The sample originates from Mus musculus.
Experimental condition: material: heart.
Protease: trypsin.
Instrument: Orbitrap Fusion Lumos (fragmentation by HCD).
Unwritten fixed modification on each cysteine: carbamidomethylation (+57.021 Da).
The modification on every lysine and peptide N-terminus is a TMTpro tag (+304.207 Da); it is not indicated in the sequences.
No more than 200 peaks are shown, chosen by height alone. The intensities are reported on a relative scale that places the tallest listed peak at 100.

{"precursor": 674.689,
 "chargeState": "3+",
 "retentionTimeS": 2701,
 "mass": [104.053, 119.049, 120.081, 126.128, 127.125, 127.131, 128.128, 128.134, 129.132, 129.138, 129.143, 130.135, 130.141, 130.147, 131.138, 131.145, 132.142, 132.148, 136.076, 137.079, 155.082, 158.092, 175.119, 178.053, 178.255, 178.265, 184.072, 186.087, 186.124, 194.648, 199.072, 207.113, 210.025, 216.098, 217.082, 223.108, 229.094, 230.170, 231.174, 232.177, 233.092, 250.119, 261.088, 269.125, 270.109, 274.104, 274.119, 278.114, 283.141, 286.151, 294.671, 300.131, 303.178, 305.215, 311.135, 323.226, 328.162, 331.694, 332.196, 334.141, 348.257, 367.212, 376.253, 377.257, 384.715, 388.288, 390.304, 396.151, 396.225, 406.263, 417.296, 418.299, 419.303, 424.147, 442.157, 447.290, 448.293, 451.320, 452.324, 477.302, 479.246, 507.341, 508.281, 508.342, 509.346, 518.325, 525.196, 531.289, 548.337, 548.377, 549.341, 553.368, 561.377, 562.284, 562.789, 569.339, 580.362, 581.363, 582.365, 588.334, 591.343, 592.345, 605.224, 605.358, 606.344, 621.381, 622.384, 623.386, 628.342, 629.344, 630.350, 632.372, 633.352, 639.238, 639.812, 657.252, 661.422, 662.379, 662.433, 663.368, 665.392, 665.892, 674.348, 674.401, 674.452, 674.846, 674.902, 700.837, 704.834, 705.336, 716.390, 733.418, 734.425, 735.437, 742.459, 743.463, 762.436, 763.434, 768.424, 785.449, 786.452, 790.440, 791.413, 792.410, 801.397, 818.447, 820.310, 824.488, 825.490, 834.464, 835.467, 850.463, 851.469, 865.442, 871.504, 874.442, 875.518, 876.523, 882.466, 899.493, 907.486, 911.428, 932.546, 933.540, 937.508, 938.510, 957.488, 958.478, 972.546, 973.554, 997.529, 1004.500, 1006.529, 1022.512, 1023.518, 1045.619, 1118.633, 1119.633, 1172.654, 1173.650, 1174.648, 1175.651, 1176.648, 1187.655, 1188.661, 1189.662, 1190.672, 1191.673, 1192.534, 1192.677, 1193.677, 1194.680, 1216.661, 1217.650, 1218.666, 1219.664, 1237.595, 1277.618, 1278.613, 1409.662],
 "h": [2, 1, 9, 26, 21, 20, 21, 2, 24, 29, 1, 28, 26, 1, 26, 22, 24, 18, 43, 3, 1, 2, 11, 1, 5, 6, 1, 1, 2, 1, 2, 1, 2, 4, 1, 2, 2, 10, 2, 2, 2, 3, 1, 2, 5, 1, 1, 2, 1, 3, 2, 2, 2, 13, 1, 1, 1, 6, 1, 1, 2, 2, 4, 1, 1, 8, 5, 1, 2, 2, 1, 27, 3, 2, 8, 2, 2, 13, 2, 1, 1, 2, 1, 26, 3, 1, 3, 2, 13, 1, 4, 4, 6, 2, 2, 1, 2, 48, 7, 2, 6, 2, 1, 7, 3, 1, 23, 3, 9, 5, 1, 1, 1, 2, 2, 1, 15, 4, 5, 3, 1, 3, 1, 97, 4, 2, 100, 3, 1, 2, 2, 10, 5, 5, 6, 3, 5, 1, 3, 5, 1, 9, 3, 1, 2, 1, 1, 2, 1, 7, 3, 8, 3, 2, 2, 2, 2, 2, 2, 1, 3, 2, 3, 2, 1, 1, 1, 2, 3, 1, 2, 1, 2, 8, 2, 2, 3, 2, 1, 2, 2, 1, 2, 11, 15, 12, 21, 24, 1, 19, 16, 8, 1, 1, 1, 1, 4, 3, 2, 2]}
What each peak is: y1 (451.320), y2 (508.342), y3 (622.384), y4 (785.449), y5 (899.493), b1 (418.299), b2 (581.363), b5 (850.463), b6 (907.486), b7 (1022.512), b9 (1237.595), y3-NH3 (605.358), y4-NH3 (768.424), y4-NH3^2 (384.715), y5-NH3 (882.466), b7-H2O (1004.500), a1 (390.304), a2 (553.368), int. PGD (270.109), int. GDT (274.104), int. PGDGD (442.157), imm Y (136.076), tag ion (305.215), reporter (126.128), reporter (127.125), reporter (127.131), reporter (128.128), reporter (128.134), reporter (129.132), reporter (129.138), reporter (129.143), reporter (130.135), reporter (130.141), reporter (130.147), reporter (131.138), reporter (131.145), reporter (132.142), reporter (132.148), imm Y+i (137.079), b1+i (419.303), y1+i (452.324), y2+i (509.346), b2+i (582.365), y3+i (623.386), y4+i (786.452), b5+i (851.469), b7+i (1023.518)
Hits:
#1 IYPGDGDTNYNGK: 99%
PTMs: only the fixed ones; Chemical formula: C77[13C]14H138N18[15N]4O29; Explained intensity: 45%; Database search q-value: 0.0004; Measured neutral mass: 2021.045 Da; Order taken from the database: P3-D5